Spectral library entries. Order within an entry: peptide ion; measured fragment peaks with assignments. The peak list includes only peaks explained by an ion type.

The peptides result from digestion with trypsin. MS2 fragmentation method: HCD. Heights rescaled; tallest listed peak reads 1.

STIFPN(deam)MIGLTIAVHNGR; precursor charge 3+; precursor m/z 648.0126
161.092:0.093 a2
171.076:0.124 b2-18
175.119:0.048 y1
187.144:0.052 internal TI-28
189.087:0.206 b2
213.087:0.094 internal PN(deam)
215.139:0.049 internal TI
232.140:0.138 y2
284.160:0.702 b3-18
302.171:0.248 b3
344.130:0.066 internal PN(deam)M
346.181:0.084 y3
421.244:0.055 a4
449.239:0.064 b4
483.242:0.158 y4
519.296:0.049 y10(2+)
547.625:0.131 y15(3+)
575.838:0.043 y11(2+)
582.309:0.110 y5
653.347:0.221 y6
698.874:0.075 y13(2+)
699.375:0.089 y13(2+) iso1
738.892:0.059 y14-17(2+)
747.400:1.000 y14(2+)
766.432:0.138 y7
820.936:0.365 y15(2+)
867.478:0.237 y8
877.480:0.047 y16(2+)
980.564:0.066 y9
1037.584:0.356 y10
1150.669:0.143 y11
1281.715:0.055 y12
1396.744:0.078 y13
Confidence: 95%

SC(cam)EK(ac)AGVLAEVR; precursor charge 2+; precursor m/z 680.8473
102.055:0.125 Imm-E
126.091:0.628 Imm-K(ac)-17
129.066:0.030 internal AG
143.118:0.098 Imm-K(ac)
158.092:0.045 y1-17
175.119:0.262 y1
214.155:0.034 internal K(ac)A-28
220.075:0.105 a2
228.134:0.033 internal AGV
242.151:0.038 internal K(ac)A
248.070:0.419 b2
257.160:0.044 y2-17
274.187:0.299 y2
282.144:0.129 internal EK(ac)-18
290.080:0.041 internal C(cam)E
299.171:0.036 internal K(ac)AG
300.155:0.154 internal EK(ac)
353.182:0.061 internal EK(ac)A-18
371.193:0.035 internal EK(ac)A
377.112:0.159 b3
403.230:0.118 y3
460.185:0.067 internal C(cam)EK(ac)
474.267:0.234 y4
529.207:0.029 b4-18
547.218:0.240 b4
557.316:0.048 y10(2+)
587.350:0.415 y5
600.247:0.041 b5-18
618.254:0.133 b5
671.841:0.051 prec-18(2+)
686.418:0.108 y6
743.440:1.000 y7
774.346:0.063 b7
814.477:0.958 y8
984.583:0.374 y9
1095.624:0.056 y10-18
1113.625:0.363 y10
Confidence: 90%